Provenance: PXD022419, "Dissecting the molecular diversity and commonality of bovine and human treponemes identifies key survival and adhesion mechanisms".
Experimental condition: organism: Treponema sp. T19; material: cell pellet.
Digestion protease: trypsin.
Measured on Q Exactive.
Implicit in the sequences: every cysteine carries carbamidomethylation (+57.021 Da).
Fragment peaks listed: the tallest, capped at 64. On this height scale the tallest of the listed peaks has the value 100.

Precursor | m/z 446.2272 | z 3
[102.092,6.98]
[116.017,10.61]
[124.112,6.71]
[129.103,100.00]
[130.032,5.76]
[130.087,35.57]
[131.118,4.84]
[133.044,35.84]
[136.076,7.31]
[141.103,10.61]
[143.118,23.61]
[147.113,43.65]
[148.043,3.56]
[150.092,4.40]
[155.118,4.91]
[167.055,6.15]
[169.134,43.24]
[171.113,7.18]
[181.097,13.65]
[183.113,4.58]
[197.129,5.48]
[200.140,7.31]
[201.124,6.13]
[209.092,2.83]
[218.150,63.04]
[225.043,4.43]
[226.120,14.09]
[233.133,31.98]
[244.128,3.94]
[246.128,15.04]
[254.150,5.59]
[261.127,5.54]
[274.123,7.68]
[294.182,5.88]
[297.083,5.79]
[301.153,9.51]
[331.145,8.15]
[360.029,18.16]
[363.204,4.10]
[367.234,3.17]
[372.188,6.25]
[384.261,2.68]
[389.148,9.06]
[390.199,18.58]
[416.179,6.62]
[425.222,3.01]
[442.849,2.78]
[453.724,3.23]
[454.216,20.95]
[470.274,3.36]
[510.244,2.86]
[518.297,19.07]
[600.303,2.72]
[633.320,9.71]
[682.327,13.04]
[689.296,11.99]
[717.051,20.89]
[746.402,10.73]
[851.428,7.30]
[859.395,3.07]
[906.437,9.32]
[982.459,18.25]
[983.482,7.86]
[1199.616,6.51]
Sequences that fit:
* M[Oxidation]LGLCLDKGDAK (confident)
Formula: C55H97N15O19S2
Precursor mass error: +5.3 ppm
Intensity explained: 55%
Cleavages seen: 8 of 11
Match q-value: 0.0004
Precursor neutral mass: 1335.660 Da
Annotation:
129.10	y1-H2O+
130.09	y1-NH3+
133.04	C(cam) immonium
147.11	y1+
197.13	b2-CH4SO+
200.14	y2-H2O+
201.12	y2-NH3+
218.15	y2+
233.13	a2+
254.15	b3-CH4SO+
261.13	b2+
301.15	internal-DKG
331.15	internal-GLC
367.23	b4-CH4SO+
372.19	y4-H2O+
389.15	internal-CLD
390.20	y4+
416.18	internal-DKGD
453.72	y8++
518.30	y5+
633.32	y6+
746.40	y7+
906.44	y8+